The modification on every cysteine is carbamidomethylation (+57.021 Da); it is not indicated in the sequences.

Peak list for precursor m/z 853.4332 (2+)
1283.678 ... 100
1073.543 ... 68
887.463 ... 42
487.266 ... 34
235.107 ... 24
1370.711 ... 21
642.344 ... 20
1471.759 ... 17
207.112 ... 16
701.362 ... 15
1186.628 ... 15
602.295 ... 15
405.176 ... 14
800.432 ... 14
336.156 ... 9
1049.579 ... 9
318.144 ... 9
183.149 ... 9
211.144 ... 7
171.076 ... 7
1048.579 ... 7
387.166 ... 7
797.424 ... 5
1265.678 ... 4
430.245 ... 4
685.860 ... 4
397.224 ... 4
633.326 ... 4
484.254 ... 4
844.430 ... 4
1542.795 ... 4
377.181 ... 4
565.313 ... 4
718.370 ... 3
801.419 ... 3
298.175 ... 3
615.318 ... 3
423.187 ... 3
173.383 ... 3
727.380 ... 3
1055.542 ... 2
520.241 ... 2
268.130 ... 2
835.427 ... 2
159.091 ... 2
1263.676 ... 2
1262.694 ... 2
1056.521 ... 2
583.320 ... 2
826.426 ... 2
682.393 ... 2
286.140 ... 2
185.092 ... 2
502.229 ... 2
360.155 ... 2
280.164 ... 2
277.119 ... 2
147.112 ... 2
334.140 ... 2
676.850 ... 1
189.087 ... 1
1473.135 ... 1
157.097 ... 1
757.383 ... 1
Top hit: YATSPIWSVVDGPWK (0.99)
Modifications: none
Theoretical neutral mass: 1704.8512 Da
Precursor error: +0.4 ppm
Intensity explained: 89%
Annotated peaks: 147.11 -> y1; 157.10 -> internal-SP-CO; 159.09 -> W immonium; 171.08 -> internal-TS-H2O; 183.15 -> internal-PI-CO; 185.09 -> internal-SP; 189.09 -> internal-TS; 207.11 -> a2; 211.14 -> internal-PI; 235.11 -> b2; 268.13 -> internal-TSP-H2O; 280.16 -> internal-SPI-H2O; 286.14 -> internal-TSP; 298.18 -> internal-SPI; 318.14 -> b3-H2O; 336.16 -> b3; 397.22 -> internal-PIW; 405.18 -> b4-H2O; 423.19 -> b4; 430.25 -> y3; 484.25 -> internal-SPIW; 487.27 -> y4; 502.23 -> b5-H2O; 520.24 -> b5; 602.30 -> y5; 615.32 -> b6-H2O; 633.33 -> b6; 642.34 -> y11++; 676.85 -> y12-H2O++; 682.39 -> internal-PIWSVV; 685.86 -> y12++; 701.36 -> y6; 727.38 -> y13-H2O++; 800.43 -> y7; 844.43 -> prec-H2O++; 887.46 -> y8; 1056.52 -> y9-NH3; 1073.54 -> y9; 1186.63 -> y10; 1265.68 -> y11-H2O; 1283.68 -> y11; 1370.71 -> y12; 1471.76 -> y13; 1542.80 -> y14

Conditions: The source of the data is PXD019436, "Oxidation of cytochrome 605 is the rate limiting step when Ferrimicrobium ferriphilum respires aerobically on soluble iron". Sample source (organism): Ferrimicrobium acidiphilum DSM 19497. Sample conditions: strain: DSM 19497; material: cells. Digested with trypsin. For these measurements the instrument was Orbitrap Fusion and fragmentation was done by HCD.